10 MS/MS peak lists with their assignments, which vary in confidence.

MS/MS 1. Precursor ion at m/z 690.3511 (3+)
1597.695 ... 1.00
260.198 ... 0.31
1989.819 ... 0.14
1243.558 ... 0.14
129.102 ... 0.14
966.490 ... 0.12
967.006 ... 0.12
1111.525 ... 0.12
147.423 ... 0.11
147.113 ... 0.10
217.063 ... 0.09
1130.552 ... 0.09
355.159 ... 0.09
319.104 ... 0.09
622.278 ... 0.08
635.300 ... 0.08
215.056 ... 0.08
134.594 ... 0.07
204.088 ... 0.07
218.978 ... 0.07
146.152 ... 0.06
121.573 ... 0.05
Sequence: HC(cam)FNRPIC(cam)SAPGAELVLK, probability 0.90
Matched intensity: 62%; From protein: serine C-palmitoyltransferase (LOC113497126, A0A7E5VVL0)
Marked peaks: 129.102 -> y1-H2O+; 147.113 -> y1+; 260.198 -> y2+; 355.159 -> internal PGAE; 622.278 -> b10++; 966.490 -> y17++; 1243.558 -> b10+; 1597.695 -> b14+

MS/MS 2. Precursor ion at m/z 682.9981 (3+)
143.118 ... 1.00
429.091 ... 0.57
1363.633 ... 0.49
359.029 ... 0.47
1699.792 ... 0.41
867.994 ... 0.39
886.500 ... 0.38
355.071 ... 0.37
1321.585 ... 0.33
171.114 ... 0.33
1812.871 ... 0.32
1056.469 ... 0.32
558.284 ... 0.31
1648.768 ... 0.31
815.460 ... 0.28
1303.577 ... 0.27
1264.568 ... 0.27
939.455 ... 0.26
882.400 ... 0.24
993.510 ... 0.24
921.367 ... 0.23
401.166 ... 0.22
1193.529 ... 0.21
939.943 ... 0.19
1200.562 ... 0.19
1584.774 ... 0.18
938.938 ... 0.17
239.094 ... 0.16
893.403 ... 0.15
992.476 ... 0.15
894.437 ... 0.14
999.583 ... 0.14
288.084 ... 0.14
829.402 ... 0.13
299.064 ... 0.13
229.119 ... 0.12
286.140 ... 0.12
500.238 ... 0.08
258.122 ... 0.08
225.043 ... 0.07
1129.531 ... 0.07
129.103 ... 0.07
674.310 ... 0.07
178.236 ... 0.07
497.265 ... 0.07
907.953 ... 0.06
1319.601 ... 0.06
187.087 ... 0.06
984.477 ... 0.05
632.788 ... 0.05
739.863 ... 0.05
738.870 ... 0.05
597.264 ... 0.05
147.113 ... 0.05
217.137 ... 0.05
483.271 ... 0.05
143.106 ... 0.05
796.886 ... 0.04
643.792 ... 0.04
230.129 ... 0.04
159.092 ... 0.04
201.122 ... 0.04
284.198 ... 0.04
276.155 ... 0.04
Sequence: GILDGDLVAHYTSM(ox)PNAEK, probability 0.99
Matched intensity: 51%; From protein: Cleavage and polyadenylation specificity factor subunit 1 (LOC113499249, A0A7E5W4M1)
Marked peaks: 129.103 -> y1-H2O+; 143.118 -> a2+; 147.113 -> y1+; 171.114 -> b2+; 276.155 -> y2+; 284.198 -> b3+; 286.140 -> internal LDG; 288.084 -> internal DGD; 401.166 -> internal LDGD; 558.284 -> y5+; 597.264 -> y10++; 632.788 -> y11++; 738.870 -> y13++; 829.402 -> y8-CH4SO+; 882.400 -> y16++; 893.403 -> y8+; 938.938 -> y17++; 992.476 -> y9-CH4SO+; 1056.469 -> y9+; 1129.531 -> y10-CH4SO+; 1193.529 -> y10+; 1200.562 -> y11-CH4SO+; 1264.568 -> y11+; 1363.633 -> y12+; 1584.774 -> y15-CH4SO+; 1648.768 -> y15+; 1699.792 -> y16-CH4SO+; 1812.871 -> y17-CH4SO+

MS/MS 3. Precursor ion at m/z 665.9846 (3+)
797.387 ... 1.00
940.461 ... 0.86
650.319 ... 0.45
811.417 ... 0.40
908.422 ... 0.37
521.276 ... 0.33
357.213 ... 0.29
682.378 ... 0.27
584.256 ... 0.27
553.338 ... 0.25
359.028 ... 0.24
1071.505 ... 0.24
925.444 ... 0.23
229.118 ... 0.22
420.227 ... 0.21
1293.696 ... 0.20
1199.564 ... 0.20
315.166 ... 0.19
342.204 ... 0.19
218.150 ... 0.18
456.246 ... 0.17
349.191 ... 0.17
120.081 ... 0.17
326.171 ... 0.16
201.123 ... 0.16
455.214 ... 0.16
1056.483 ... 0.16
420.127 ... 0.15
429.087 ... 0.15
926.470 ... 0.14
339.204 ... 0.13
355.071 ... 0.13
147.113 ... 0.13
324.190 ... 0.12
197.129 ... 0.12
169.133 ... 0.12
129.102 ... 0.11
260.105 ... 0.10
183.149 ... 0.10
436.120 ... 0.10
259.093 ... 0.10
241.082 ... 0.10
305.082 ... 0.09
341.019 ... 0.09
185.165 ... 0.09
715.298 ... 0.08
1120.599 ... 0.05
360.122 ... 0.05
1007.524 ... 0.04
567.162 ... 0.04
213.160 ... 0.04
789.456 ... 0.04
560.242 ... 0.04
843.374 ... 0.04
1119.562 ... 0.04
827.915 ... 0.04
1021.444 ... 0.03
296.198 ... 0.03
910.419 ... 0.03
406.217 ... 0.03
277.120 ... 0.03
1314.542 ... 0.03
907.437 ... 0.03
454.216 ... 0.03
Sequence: KEVPVEEEMQFETAMAK, probability 0.99
Matched intensity: 74%; From protein: Protein Red (LOC113494333, A0A7E5VJI1)
Marked peaks: 120.081 -> F immonium; 129.102 -> y1-H2O+; 147.113 -> y1+; 169.133 -> internal VP-CO; 197.129 -> internal VP; 201.123 -> y2-NH3+; 218.150 -> y2+; 229.118 -> internal EV; 241.082 -> internal EE-H2O; 259.093 -> internal EE; 260.105 -> internal MQ; 277.120 -> internal FE; 296.198 -> internal VPV; 326.171 -> internal EVP; 339.204 -> b3-H2O+; 349.191 -> y3+; 357.213 -> b3+; 406.217 -> b7++; 420.227 -> y4+; 455.214 -> internal PVEE; 521.276 -> y5+; 553.338 -> b5+; 584.256 -> internal PVEEE; 650.319 -> y6+; 682.378 -> b6+; 715.298 -> internal PVEEEM; 797.387 -> y7+; 811.417 -> b7+; 907.437 -> y8-H2O+; 908.422 -> y8-NH3+; 925.444 -> y8+; 940.461 -> b8+; 1056.483 -> y9+; 1071.505 -> b9+; 1199.564 -> b10+

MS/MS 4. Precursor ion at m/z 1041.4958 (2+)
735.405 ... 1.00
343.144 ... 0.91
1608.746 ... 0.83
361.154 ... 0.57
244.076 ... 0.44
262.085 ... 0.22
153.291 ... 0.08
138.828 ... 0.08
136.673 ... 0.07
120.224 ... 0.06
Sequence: C(cam)TVIPGSSEETWPQSIYK, probability 0.60
Marked peaks: 244.076 -> b2-H2O+; 262.085 -> b2+; 343.144 -> b3-H2O+; 361.154 -> b3+; 735.405 -> y6+; 1608.746 -> y14+

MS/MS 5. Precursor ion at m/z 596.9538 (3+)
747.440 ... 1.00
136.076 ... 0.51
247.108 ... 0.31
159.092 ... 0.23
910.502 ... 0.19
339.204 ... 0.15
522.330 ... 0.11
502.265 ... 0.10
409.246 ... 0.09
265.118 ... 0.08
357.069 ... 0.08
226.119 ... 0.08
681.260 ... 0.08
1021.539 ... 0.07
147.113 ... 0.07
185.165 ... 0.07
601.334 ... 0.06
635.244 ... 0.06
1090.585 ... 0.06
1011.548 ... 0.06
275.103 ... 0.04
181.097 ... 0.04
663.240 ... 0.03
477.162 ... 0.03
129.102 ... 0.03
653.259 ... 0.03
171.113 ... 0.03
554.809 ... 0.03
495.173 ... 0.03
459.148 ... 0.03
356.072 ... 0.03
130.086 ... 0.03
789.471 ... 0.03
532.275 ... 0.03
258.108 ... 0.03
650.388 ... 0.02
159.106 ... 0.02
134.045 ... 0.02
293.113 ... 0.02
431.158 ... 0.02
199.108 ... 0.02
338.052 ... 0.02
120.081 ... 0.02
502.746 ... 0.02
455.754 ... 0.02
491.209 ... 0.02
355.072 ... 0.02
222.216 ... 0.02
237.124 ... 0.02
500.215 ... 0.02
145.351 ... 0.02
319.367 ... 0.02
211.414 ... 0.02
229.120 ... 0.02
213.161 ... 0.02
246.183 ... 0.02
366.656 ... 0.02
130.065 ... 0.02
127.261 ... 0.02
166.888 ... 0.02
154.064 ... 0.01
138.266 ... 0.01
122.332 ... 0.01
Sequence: EYSDWPTYPQLYVK, probability 0.99
Matched intensity: 75%
Marked peaks: 129.102 -> y1-H2O+; 130.086 -> y1-NH3+; 136.076 -> Y immonium; 147.113 -> y1+; 159.092 -> W immonium; 171.113 -> internal PT-CO; 181.097 -> internal PT-H2O; 199.108 -> internal PT; 226.119 -> internal PQ; 246.183 -> y2+; 265.118 -> a2+; 275.103 -> b2-H2O+; 293.113 -> b2+; 339.204 -> internal PQL; 409.246 -> y3+; 455.754 -> y7++; 477.162 -> b4-H2O+; 495.173 -> b4+; 500.215 -> internal DWPT; 502.265 -> internal YPQL; 522.330 -> y4+; 554.809 -> y9++; 601.334 -> internal PQLYV; 650.388 -> y5+; 653.259 -> a5+; 663.240 -> b5-H2O+; 681.260 -> b5+; 747.440 -> y6+; 910.502 -> y7+; 1011.548 -> y8+; 1090.585 -> y9-H2O+

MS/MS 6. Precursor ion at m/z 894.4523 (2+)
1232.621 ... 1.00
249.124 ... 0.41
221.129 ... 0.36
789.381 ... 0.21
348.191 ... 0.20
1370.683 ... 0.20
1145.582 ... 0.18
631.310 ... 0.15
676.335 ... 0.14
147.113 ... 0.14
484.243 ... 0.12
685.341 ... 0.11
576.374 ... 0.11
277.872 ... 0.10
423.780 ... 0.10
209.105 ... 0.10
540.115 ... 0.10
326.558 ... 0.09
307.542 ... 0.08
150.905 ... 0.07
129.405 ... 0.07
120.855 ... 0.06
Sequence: TFVAHSGSVLSAFSSYK, probability 0.99
Matched intensity: 76%
Marked peaks: 147.113 -> y1+; 209.105 -> internal AH; 221.129 -> a2+; 249.124 -> b2+; 348.191 -> b3+; 484.243 -> y4+; 631.310 -> y5+; 676.335 -> y13-H2O++; 685.341 -> y13++; 789.381 -> y7+; 1145.582 -> y11+; 1232.621 -> y12+

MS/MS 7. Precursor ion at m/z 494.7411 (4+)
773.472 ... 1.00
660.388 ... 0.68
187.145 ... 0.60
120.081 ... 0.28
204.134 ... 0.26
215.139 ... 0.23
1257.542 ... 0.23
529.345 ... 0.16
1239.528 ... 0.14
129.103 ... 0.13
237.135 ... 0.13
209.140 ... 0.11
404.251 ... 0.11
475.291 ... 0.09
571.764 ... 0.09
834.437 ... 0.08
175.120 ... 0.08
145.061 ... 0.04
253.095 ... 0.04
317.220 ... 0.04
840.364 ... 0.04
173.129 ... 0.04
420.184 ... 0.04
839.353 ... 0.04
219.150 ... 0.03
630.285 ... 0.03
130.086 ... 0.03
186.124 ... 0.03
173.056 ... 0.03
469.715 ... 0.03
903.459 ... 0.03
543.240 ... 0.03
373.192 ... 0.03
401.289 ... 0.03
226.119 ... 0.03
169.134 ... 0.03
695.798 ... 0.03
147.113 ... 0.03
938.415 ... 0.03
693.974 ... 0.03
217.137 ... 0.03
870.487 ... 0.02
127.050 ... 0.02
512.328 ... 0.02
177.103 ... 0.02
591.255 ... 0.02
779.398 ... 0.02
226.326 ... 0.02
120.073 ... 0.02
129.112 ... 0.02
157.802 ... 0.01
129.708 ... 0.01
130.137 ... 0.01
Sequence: DGFVDKDDLHDMLASLGK, probability 0.90
Matched intensity: 30%; From protein: Myosin regulatory light chain sqh (LOC118274584, A0A2H1W6X1)
Marked peaks: 120.081 -> F immonium; 129.103 -> y1-H2O+; 130.086 -> y1-NH3+; 145.061 -> a2+; 147.113 -> y1+; 173.056 -> b2+; 186.124 -> y2-H2O+; 204.134 -> y2+; 317.220 -> y3+; 404.251 -> y4+; 475.291 -> y5+; 571.764 -> b10++; 834.437 -> y8+; 1239.528 -> b11-H2O+; 1257.542 -> b11+

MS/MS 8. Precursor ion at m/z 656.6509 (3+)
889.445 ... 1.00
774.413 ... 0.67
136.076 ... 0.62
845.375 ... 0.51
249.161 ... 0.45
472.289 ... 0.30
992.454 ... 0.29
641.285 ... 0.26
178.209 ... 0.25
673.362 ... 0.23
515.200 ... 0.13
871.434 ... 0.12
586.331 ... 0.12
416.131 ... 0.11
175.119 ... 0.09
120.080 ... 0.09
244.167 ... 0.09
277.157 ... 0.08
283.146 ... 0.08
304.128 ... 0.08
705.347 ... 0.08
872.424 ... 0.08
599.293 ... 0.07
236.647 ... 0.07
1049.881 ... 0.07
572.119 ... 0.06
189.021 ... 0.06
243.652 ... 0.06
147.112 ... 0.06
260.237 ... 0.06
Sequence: YLEEAVM(ox)NLDTSNPVTR, probability 0.99
Matched intensity: 63%
Marked peaks: 136.076 -> Y immonium; 175.119 -> y1+; 236.647 -> y4++; 249.161 -> a2+; 277.157 -> b2+; 472.289 -> y4+; 586.331 -> y5+; 673.362 -> y6+; 705.347 -> b6+; 774.413 -> y7+; 871.434 -> y8-H2O+; 872.424 -> y8-NH3+; 889.445 -> y8+

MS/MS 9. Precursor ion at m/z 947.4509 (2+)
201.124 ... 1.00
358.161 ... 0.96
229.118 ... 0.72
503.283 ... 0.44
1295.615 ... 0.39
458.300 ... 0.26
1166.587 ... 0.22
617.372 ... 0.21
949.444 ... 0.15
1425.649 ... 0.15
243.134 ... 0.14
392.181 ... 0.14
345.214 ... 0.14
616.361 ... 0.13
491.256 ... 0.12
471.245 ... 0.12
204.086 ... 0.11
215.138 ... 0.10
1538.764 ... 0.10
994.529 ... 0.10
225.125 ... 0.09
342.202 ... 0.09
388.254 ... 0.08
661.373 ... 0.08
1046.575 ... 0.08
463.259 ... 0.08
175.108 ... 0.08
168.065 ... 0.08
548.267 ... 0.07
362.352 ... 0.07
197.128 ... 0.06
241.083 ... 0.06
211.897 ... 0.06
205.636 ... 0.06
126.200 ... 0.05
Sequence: DIELEEGDDYVLDLQK, probability 0.90
Matched intensity: 57%
Marked peaks: 201.124 -> a2+; 215.138 -> internal IE-CO; 225.125 -> internal IE-H2O; 229.118 -> b2+; 243.134 -> internal IE; 342.202 -> internal LDL; 358.161 -> b3+; 388.254 -> y3+; 471.245 -> b4+; 503.283 -> y4+; 616.361 -> y5+

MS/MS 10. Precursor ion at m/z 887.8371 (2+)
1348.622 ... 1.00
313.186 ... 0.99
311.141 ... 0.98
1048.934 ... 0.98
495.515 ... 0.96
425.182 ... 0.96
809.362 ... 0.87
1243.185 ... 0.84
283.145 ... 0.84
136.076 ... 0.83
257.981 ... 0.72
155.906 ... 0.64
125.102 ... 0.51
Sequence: YFNINADSDNEDNED, probability 0.60
Marked peaks: 136.076 -> Y immonium; 283.145 -> a2+; 311.141 -> b2+; 425.182 -> b3+

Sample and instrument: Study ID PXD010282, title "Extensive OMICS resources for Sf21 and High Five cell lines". Species in the dataset: Spodoptera frugiperda and Trichoplusia ni. Proteins were subjected to digestion with trypsin. Peaks come from MaxQuant's processed lists, in which most multiply charged fragments are given as 1+.